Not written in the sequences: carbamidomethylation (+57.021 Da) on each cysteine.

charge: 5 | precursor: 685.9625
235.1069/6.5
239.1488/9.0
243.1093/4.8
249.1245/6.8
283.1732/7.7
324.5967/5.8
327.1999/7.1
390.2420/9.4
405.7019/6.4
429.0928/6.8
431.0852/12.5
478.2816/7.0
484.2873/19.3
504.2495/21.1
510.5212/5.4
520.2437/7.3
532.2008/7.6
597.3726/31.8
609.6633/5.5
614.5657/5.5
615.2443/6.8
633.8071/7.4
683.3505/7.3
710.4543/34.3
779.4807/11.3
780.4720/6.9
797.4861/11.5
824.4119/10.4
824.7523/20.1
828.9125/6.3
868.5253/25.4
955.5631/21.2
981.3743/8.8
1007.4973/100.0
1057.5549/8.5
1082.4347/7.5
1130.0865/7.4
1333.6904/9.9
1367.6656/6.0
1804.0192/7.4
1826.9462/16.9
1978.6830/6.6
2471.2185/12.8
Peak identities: y9+ = 1007.50, y9++ = 504.25, y13+ = 1333.69, y16++ +SHV = 828.91, y18+ +AV = 1826.95, y18+++ = 609.66, y22++ = 1130.09, y24+ +PD = 2471.22, y24+++ = 824.41, b5+ = 484.29, b6+ +L = 597.37, b7+ +L = 710.45, b8+ +S = 797.49, b9+ +A = 868.53, b10+ +S = 955.56, b10++ = 478.28, b3-H2O+ = 239.15, b8-H2O+ = 779.48, b8-NH3+ = 780.47, b8-H2O++ = 390.24, FS internal = 235.11, GAN internal = 243.11, VGAV internal = 327.20, PDFGD internal = 532.20, y24+++ 13C = 824.75
Best candidate: KGANLLLSASPDFGDIAVSHVGAVVPTHGFSSFK
Confidence: 90%
Close rivals: none in contention
Modifications: none; Monoisotopic mass: 3424.7779 Da; Precursor mass error: -0.5 ppm; Matched intensity: 76%; Protein match: Soluble calcium-activated nucleotidase 1 (CANT1, Q8WVQ1); Protein's organism: Homo sapiens; Neutral mass: 3424.776 Da; Order not shown by the fragments: K1-L5, P11-D12, F13-I16, A17-V18, S19-V21, G22-V25, P26-K34

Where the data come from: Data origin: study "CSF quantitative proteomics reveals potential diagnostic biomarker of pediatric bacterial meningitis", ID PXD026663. The sample is from Homo sapiens. Conditions of this sample: material: cerebrospinal fluid. Proteins were proteolysed with trypsin. The instrument in this experiment was Q Exactive. Fragments with a clear isotope pattern were recalculated as singly charged ions.